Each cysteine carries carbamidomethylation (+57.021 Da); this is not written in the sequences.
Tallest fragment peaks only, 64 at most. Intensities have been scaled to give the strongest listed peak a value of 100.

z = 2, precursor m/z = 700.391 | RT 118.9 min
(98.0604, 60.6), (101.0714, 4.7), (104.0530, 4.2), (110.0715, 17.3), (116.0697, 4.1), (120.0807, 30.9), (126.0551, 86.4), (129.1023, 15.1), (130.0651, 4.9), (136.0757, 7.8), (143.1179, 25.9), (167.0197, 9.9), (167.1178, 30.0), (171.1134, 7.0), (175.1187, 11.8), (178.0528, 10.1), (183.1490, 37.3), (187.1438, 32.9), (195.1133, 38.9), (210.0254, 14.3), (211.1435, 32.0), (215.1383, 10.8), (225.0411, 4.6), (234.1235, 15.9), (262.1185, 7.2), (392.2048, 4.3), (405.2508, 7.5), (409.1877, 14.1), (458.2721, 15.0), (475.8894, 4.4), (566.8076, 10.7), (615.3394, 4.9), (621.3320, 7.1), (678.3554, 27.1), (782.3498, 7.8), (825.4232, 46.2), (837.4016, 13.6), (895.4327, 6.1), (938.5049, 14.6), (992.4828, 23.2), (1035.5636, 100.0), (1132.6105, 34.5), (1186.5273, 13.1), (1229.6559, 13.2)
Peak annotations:
| m/z | ion |
|---|---|
| 120.0807 | imm(F) |
| 136.0757 | imm(Y) |
| 143.1179 | a2 |
| 171.1134 | b2 |
| 175.1187 | y1 |
| 405.2508 | internal PPPL |
| 458.2721 | y4 |
| 566.8076 | y10 2+ |
| 615.3394 | y11 2+ |
| 621.3320 | y5 |
| 678.3554 | y6 |
| 825.4232 | y7 |
| 938.5049 | y8 |
| 1035.5636 | y9 |
| 1132.6105 | y10 |
| 1229.6559 | y11 |
Plausible peptides:
1. AVPPPLFGYPVSR (0.99)
Intensity explained: 41%; Observed mass: 1398.767 Da; Order taken from the database: A1-V2, P10-S12

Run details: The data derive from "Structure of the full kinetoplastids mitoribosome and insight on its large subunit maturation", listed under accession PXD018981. Species listed for the study: Leishmania tarentolae and Trypanosoma cruzi cruzi. Proteins precipitated in cold ammonium acetate/methanol, digested with trypsin, analysed by nanoLC-MS/MS on a Q Exactive Plus with EASY-nanoLC 1000, label-free. The peptides come from proteins digested with trypsin.